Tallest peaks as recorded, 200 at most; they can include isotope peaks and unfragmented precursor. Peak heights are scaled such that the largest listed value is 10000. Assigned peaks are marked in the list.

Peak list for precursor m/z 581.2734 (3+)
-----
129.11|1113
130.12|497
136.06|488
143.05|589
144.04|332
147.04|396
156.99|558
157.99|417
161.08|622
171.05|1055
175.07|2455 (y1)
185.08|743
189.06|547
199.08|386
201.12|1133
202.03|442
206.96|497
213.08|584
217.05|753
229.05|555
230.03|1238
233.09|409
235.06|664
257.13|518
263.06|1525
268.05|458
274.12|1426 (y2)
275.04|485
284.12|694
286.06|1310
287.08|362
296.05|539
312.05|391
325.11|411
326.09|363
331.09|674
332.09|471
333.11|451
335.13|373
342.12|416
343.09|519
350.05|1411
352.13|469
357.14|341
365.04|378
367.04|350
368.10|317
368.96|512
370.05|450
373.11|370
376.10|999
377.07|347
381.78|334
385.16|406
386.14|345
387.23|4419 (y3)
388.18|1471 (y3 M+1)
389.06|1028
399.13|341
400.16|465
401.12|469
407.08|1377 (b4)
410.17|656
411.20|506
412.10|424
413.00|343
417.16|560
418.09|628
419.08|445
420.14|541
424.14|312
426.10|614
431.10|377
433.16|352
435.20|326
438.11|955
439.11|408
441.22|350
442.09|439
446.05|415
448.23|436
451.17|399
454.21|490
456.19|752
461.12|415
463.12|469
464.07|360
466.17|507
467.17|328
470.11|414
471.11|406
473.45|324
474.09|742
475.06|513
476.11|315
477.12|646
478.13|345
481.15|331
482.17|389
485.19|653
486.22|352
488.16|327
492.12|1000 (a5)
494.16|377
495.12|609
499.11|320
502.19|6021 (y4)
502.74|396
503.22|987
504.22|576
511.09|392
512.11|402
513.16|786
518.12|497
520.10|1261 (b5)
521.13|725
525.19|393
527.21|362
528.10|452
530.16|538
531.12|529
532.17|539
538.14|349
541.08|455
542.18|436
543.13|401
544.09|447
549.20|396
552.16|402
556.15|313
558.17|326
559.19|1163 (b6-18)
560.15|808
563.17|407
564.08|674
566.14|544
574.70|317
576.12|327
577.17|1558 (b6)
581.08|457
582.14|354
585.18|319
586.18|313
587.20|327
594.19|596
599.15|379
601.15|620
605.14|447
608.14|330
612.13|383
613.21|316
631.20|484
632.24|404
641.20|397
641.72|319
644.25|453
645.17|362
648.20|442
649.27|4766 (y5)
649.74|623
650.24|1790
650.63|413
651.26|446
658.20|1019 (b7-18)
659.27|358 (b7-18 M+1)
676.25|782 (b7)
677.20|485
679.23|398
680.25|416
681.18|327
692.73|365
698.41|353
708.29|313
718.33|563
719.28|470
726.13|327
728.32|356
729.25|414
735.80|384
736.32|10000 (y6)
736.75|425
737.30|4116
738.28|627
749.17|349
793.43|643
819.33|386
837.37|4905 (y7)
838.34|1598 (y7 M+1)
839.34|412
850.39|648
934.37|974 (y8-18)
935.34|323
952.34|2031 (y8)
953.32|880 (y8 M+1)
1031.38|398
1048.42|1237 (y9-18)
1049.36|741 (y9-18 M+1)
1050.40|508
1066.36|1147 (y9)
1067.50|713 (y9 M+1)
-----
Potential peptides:
1) GSM(+15.99)DLGVNDTSFDLVR | 0.99
Share of listed intensity explained: 37%
Bond coverage: 12 of 15
Protein's organism: Trichodesmium erythraeum

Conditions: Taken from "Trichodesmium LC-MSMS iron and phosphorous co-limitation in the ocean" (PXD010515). This one is from Trichodesmium erythraeum IMS101. Recorded for this sample: strain: IMS101. Proteolysis: trypsin. The mass spectrometer was Orbitrap Fusion. MS2 resolution: low (0.5 m/z tolerance).